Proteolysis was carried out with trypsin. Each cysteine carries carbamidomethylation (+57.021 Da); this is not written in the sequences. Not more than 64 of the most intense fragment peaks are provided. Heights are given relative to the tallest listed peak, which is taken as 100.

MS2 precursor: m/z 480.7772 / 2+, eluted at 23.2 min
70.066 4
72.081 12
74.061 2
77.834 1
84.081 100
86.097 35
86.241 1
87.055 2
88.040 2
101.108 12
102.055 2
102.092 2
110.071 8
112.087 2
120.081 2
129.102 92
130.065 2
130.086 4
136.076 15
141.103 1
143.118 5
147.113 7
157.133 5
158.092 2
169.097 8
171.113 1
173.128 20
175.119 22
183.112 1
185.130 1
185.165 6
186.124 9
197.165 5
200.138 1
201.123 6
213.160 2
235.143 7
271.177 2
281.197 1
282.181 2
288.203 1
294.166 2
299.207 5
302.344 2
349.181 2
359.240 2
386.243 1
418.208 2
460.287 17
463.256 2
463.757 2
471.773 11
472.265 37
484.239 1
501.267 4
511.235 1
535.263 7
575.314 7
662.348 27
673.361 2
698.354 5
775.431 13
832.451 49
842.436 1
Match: KGLSDTALR (prob. 0.99)
Calculated mass: 959.5400 Da
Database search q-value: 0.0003
Order not fixed by the main ion series: none
Fragment matches:
- 175.119: y1
- 288.203: y2
- 359.240: y3
- 460.287: y4
- 575.314: y5
- 662.348: y6
- 775.431: y7
- 832.451: y8
- 186.124: b2
- 299.207: b3
- 386.243: b4
- 501.267: b5
- 158.092: y1-NH3
- 271.177: y2-NH3
- 169.097: b2-NH3
- 281.197: b3-H2O
- 282.181: b3-NH3
- 484.239: b5-NH3
- 101.108: a1
- 471.773: precursor-H2O++
- 472.265: precursor-NH3++
- 143.118: internal GL-CO
- 157.133: internal AL-CO
- 171.113: internal GL
- 173.128: internal LS-CO
- 183.112: internal LS-H2O
- 185.130: internal AL
- 201.123: internal LS
- 74.061: imm. T
- 84.081: imm. K-NH3
- 86.097: imm. L/I
- 88.040: imm. D
- 112.087: imm. R-NH3